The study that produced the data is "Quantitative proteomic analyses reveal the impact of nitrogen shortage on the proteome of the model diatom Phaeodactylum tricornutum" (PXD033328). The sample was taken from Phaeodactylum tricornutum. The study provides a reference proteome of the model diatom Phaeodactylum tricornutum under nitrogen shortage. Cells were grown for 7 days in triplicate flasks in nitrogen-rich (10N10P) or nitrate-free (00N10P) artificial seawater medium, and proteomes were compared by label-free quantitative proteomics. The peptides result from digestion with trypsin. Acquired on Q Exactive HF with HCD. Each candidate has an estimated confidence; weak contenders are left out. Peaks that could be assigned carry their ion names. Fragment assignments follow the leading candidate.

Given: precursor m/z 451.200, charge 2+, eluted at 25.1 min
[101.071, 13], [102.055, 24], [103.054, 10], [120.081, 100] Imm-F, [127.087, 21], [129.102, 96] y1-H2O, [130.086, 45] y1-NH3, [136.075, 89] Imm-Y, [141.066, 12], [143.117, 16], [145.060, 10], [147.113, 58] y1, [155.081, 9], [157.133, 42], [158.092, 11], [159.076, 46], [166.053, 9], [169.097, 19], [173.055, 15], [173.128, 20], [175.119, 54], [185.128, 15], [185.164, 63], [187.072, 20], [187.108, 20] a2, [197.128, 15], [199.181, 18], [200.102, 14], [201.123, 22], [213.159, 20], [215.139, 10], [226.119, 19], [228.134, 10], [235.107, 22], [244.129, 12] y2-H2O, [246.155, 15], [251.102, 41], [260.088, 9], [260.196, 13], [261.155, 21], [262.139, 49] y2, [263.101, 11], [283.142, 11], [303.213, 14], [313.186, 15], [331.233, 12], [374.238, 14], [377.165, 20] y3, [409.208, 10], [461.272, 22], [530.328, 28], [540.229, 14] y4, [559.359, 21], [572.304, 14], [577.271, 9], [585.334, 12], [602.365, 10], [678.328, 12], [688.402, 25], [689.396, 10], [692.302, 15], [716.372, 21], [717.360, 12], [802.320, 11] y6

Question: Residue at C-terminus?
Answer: It is lysine (K).

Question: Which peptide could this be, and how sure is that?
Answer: VDFYDDK
Assignment confidence: 99%

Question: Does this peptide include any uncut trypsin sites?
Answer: No, none.

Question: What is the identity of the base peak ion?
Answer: Identity of m/z 120.081: Imm-F - the immonium ion of phenylalanine.